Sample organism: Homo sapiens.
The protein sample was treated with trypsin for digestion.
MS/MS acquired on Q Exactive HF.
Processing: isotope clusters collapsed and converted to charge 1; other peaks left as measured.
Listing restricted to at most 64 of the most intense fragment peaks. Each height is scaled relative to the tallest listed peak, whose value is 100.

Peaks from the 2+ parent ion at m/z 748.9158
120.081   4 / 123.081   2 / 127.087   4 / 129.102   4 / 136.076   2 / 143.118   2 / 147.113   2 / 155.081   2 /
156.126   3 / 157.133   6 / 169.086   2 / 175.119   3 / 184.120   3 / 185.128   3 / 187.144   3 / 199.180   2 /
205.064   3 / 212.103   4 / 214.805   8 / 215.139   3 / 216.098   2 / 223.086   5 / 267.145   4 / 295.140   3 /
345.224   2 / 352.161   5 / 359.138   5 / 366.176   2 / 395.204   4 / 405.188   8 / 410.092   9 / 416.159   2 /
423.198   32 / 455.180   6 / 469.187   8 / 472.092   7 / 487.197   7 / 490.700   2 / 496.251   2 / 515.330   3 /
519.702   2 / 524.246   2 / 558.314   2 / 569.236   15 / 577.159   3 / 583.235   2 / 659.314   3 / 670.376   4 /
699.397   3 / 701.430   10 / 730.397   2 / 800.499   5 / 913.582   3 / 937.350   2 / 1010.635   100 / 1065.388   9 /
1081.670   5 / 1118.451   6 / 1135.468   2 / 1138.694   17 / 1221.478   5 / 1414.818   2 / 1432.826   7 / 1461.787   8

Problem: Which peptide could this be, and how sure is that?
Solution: GPGM(ox)GAPLVSVAVVAR - 99%

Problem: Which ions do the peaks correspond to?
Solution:
| m/z | ion |
|---|---|
| 175.119 | y1 |
| 345.224 | y3 |
| 515.330 | y5 |
| 701.430 | y7 |
| 800.499 | y8 |
| 913.582 | y9 |
| 1010.635 | y10 |
| 1081.670 | y11 |
| 1138.694 | y12 |
| 155.081 | b2 |
| 212.103 | b3 |
| 359.138 | b4 |
| 416.159 | b5 |
| 487.197 | b6 |
| 295.140 | b4-CH4SO |
| 352.161 | b5-CH4SO |
| 423.198 | b6-CH4SO |
| 469.187 | b6-H2O |
| 127.087 | a2 |
| 205.064 | internal GM(ox) |

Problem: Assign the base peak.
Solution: Peak at m/z 1010.635, assigned y10: the last 10 residues (PLVSVAVVAR), charge 1+.

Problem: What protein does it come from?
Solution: tRNA N6-adenosine threonylcarbamoyltransferase (OSGEP, Q9NPF4), residues 79 to 94.